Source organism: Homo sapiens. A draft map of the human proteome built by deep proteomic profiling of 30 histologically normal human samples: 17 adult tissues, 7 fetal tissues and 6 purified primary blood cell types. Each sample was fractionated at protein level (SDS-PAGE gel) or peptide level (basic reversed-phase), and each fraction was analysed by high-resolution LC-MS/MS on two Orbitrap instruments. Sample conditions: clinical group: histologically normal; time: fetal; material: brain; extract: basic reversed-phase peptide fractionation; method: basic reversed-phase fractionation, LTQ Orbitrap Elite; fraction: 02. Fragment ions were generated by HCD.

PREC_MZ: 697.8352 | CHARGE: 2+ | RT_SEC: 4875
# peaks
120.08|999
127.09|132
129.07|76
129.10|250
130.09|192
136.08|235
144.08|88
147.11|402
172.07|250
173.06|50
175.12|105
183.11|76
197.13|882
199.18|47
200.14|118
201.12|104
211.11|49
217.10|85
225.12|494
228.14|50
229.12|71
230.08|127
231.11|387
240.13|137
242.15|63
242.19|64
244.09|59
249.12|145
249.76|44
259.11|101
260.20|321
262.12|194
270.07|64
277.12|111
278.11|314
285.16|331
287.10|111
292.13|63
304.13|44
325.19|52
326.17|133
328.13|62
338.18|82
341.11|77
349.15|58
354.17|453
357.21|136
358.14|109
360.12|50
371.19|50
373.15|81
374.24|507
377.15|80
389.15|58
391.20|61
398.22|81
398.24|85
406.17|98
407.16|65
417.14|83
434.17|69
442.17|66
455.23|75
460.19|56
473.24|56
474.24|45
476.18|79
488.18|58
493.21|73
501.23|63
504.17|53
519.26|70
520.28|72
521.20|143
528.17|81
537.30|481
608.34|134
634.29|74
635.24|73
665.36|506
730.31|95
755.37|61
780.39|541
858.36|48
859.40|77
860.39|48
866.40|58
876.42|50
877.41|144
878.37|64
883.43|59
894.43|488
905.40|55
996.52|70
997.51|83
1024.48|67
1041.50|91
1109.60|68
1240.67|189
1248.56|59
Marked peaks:
y1 147.11
y2 260.20
y3 374.24
y4 537.30
y5 608.34
y6 665.36
y7 780.39
y8 894.43
y9 1041.50
b2 225.12
b3 354.17
b4 501.23
b6 730.31
b8 858.36
b11 1248.56
y1-H2O 129.10
y1-NH3 130.09
y2-H2O 242.19
y3-NH3 357.21
y4-NH3 520.28
y8-H2O 876.42
y8-NH3 877.41
y9-NH3 1024.48
a2 197.13
a3 326.17
a4 473.24
internal GA 129.07
internal DG 173.06
internal NI-CO 200.14
internal NI 228.14
internal ND 230.08
internal DGA 244.09
internal EF-CO 249.12
internal EF-H2O 259.11
internal FN 262.12
internal EF 277.12
internal YN 278.11
internal NDG 287.10
internal GAY 292.13
internal AYN 349.15
internal NDGA 358.14
internal FND 377.15
internal YNI 391.20
internal GAYN 406.17
internal DGAY 407.16
internal FNDG 434.17
immonium F 120.08
immonium Y 136.08
Interpretation: [Gln->pyro-Glu]-QLEFNDGAYNIK
Confidence in the match: 99%
Modified residues: cyclisation to pyroglutamate on the N-terminus
Mass error: +3.2 ppm
Matched intensity: 68%
Backbone bonds with an ion: 10 of 11
Species: Homo sapiens
Neutral mass: 1393.656 Da
Order taken from the database: Q1-L2